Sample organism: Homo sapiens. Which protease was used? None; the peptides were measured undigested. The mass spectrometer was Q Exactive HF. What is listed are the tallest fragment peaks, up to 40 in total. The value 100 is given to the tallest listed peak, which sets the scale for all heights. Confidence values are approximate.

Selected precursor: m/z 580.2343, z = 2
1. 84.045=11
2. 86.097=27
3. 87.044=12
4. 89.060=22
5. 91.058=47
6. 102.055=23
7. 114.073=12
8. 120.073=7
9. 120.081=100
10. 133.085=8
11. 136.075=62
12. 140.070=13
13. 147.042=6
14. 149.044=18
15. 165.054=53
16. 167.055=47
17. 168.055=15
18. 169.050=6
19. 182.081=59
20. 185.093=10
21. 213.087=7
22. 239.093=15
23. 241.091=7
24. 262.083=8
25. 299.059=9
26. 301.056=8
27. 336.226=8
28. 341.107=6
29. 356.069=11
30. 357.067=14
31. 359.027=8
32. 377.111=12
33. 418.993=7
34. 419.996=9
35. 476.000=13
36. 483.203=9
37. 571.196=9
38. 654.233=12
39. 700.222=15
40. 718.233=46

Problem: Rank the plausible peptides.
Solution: [-17.0265]-QTEDNM[+15.9949]LFY
Confidence: confident, 99%

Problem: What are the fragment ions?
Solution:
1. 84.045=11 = a1
2. 86.097=27 = imm(L/I)
3. 87.044=12 = unknown
4. 89.060=22 = unknown
5. 91.058=47 = unknown
6. 102.055=23 = imm(E)
7. 114.073=12 = unknown
8. 120.073=7 = unknown
9. 120.081=100 = imm(F)
10. 133.085=8 = unknown
11. 136.075=62 = imm(Y)
12. 140.070=13 = unknown
13. 147.042=6 = unknown
14. 149.044=18 = unknown
15. 165.054=53 = unknown
16. 167.055=47 = unknown
17. 168.055=15 = unknown
18. 169.050=6 = unknown
19. 182.081=59 = y1
20. 185.093=10 = a2
21. 213.087=7 = b2
22. 239.093=15 = unknown
23. 241.091=7 = unknown
24. 262.083=8 = unknown
25. 299.059=9 = unknown
26. 301.056=8 = unknown
27. 336.226=8 = unknown
28. 341.107=6 = unknown
29. 356.069=11 = unknown
30. 357.067=14 = unknown
31. 359.027=8 = unknown
32. 377.111=12 = internal DNM[+15.9949]
33. 418.993=7 = unknown
34. 419.996=9 = unknown
35. 476.000=13 = unknown
36. 483.203=9 = unknown
37. 571.196=9 = b5
38. 654.233=12 = b6-CH4SO
39. 700.222=15 = b6-H2O
40. 718.233=46 = b6

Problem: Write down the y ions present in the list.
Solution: y1.

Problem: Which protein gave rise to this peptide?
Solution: Regulator of MON1-CCZ1 complex (RMC1, Q96DM3), residues 602 to 610.